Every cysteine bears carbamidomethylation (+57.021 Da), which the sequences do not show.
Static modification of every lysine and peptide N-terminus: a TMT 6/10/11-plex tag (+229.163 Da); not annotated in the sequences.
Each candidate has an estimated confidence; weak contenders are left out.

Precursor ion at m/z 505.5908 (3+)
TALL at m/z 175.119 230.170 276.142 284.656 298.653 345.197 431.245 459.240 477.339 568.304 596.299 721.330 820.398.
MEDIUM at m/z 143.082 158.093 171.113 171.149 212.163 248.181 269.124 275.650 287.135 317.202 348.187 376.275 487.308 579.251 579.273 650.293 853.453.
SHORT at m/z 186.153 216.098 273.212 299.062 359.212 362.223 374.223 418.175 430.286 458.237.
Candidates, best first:
#1 DNHVVAAGSMER | firm
Molecular formula: C59[13C]4H104N19[15N]O21S
Precursor error: -0.3 ppm
Matched intensity: 70%
Taxon: Mus musculus
Observed mass: 1513.751 Da
Residues whose order the peaks leave open: G8-E11
Peak identities: 230.170 is intact tag; 459.240 is b2; 596.299 is b3; 298.653 is b3^2+; 568.304 is a3; 175.119 is y1; 345.197 is b1; 721.330 is y7; 820.398 is y8; 431.245 is a2; 650.293 is y6; 158.093 is y1-17; 287.135 is y2-17; 348.187 is b4^2+; 579.251 is y5; 171.113 is VA internal; 317.202 is a1; 143.082 is AA internal; 579.273 is b3-17; 418.175 is y3-17; 216.098 is AGS internal

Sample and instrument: The analysed material came from Mus musculus. The proteins underwent trypsin digestion. What were the spectra measured on? Q Exactive HF.